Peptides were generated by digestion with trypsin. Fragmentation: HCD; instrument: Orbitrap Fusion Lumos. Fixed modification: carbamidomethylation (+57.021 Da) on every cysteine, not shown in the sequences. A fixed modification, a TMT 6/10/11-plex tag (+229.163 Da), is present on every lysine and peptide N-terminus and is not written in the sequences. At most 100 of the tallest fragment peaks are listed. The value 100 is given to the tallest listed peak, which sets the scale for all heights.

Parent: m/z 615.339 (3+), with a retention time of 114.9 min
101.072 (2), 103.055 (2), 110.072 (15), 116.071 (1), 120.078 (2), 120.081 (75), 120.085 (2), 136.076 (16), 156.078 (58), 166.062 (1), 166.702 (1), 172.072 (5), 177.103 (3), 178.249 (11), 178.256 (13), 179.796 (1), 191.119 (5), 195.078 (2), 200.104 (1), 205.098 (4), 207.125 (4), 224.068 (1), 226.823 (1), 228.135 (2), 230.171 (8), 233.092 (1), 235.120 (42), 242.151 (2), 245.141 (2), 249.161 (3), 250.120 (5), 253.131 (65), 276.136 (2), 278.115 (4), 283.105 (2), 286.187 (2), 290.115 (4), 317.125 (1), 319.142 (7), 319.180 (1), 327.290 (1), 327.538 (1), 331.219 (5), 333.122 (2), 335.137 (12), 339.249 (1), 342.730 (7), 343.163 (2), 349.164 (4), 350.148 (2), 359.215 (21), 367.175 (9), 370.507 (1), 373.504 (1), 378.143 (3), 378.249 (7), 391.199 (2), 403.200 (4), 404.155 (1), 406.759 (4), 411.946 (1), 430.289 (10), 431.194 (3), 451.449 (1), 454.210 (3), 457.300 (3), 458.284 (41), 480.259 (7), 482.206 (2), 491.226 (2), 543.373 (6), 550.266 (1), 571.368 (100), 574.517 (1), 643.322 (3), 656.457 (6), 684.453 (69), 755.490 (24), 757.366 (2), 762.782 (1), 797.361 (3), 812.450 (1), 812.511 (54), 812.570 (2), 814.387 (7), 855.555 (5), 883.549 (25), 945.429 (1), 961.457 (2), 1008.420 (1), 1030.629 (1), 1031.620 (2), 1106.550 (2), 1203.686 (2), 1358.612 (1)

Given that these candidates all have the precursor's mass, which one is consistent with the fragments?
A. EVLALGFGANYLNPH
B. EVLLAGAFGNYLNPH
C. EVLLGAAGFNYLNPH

Answer: B (EVLLAGAFGNYLNPH). b and y ions matched: 11 for A, 15 for B and 13 for C.

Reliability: 99%
Annotated peaks:
  110.072 H immonium
  120.081 F immonium
  136.076 Y immonium
  156.078 y_1
  172.072 internal-GN
  177.103 internal-FG-CO
  200.104 internal-AGA
  205.098 internal-FG
  228.135 internal-LN
  230.171 intact tag
  235.120 y_2-H2O
  242.151 internal-LAG
  250.120 internal-NY-CO
  253.131 y_2
  276.136 internal-GAF
  278.115 internal-NY
  319.142 internal-FGN
  331.219 a_1
  335.137 internal-GNY
  349.164 y_3-H2O
  350.148 y_3-NH3
  359.215 b_1
  367.175 y_3
  391.199 internal-NYL
  430.289 a_2
  458.284 b_2
  480.259 y_4
  482.206 internal-FGNY
  543.373 a_3
  571.368 b_3
  643.322 y_5
  656.457 a_4
  684.453 b_4
  755.490 b_5
  757.366 y_6
  797.361 y_7-NH3
  812.511 b_6
  814.387 y_7
  855.555 a_7
  883.549 b_7
  961.457 y_8